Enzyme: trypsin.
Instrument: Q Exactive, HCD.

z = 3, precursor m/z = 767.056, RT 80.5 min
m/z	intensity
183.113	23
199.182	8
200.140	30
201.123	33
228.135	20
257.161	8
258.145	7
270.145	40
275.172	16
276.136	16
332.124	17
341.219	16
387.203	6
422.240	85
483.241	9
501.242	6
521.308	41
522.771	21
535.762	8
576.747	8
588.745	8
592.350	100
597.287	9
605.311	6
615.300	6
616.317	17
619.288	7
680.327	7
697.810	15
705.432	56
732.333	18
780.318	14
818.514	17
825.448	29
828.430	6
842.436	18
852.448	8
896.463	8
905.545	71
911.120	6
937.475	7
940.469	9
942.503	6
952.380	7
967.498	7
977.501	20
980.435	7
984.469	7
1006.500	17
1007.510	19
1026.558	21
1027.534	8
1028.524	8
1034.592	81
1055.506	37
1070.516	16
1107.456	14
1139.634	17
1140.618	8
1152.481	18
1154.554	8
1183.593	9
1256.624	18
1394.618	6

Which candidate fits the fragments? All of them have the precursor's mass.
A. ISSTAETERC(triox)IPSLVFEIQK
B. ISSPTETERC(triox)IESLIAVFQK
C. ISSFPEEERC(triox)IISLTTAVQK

The answer is ISSPTETERC(triox)IESLIAVFQK, option B. Matching b and y ions: 3 for A, 16 for B and 3 for C.

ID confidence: 85%
What each peak is:
y_5: 592.35
y_3: 422.24
y_9: 1034.59
y_8: 905.55
y_6: 705.43
y_4: 521.31
b_3-H2O: 270.15
b_2: 201.12
b_2-H2O: 183.11
b_10: 1152.48
y_7: 818.51
y_17^2: 1006.50
int(FQ): 276.14
y_2: 275.17
b_12^2: 697.81
b_6-H2O: 597.29
y_2-H2O: 257.16
b_10^2: 576.75
y_2-NH3: 258.15
b_9-NH3: 984.47
b_6: 615.30
b_12: 1394.62
b_9^2: 501.24